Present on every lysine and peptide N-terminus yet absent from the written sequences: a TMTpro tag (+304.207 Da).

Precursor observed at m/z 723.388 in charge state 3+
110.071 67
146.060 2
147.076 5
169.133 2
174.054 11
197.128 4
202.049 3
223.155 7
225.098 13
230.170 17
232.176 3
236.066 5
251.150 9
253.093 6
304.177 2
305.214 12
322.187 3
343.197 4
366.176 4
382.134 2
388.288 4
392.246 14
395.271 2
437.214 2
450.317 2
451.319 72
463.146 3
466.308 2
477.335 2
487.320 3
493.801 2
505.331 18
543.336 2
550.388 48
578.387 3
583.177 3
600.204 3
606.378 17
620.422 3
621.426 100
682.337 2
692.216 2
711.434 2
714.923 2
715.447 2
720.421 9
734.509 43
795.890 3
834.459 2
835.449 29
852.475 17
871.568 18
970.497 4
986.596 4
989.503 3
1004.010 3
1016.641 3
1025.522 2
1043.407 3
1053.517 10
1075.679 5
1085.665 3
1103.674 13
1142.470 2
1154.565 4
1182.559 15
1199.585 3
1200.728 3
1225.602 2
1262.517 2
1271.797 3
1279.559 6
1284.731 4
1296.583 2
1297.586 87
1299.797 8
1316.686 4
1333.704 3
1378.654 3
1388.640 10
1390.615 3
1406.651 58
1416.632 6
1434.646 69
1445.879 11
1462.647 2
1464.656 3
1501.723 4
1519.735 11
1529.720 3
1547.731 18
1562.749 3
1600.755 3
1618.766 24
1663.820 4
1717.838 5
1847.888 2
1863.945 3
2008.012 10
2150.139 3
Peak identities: 451.32 -> y1 | 550.39 -> y2 | 621.43 -> y3 | 734.51 -> y4 | 871.57 -> y5 | 986.60 -> y6 | 493.80 -> y6^2 | 1333.70 -> y8 | 1663.82 -> y11 | 392.25 -> b1 | 505.33 -> b2 | 606.38 -> b3 | 720.42 -> b4 | 835.45 -> b5 | 1053.52 -> b6 | 1182.56 -> b7 | 1297.59 -> b8 | 1434.65 -> b9 | 1547.73 -> b10 | 1618.77 -> b11 | 1717.84 -> b12 | 1316.69 -> y8-NH3 | 487.32 -> b2-H2O | 1416.63 -> b9-H2O | 1529.72 -> b10-H2O | 1600.76 -> b11-H2O | 477.34 -> a2 | 578.39 -> a3 | 1025.52 -> a6 | 1154.57 -> a7 | 1406.65 -> a9 | 1519.74 -> a10 | 223.16 -> HL-CO internal | 225.10 -> DH-CO internal | 251.15 -> HL internal | 253.09 -> DH internal | 322.19 -> HLA internal | 366.18 -> DHL internal | 382.13 -> EDH internal | 437.21 -> DHLA internal | 463.15 -> DW[Dioxidation]E internal | 600.20 -> W[Dioxidation]EDH internal | 110.07 -> imm H | 305.21 -> cleaved tag
Interpretation: SLTNDW[Dioxidation]EDHLAVK
Confidence: 90%
PTMs: dioxidation on W6
Formula: C83[13C]14H152N20[15N]4O31
Intensity explained: 78%
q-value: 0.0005
Protein match: Heat shock protein HSP 90-beta (Hsp90ab1, P11499)
Taxon: Mus musculus
Measured neutral mass: 2167.142 Da

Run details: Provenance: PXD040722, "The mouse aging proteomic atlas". This sample is of Mus musculus origin. Experimental condition: strain: C57BL/6J; genotype: wild type; mixed in run: ages 6, 15, 24 and 30 months. Enzyme: trypsin. Spectrometer: Orbitrap Fusion Lumos.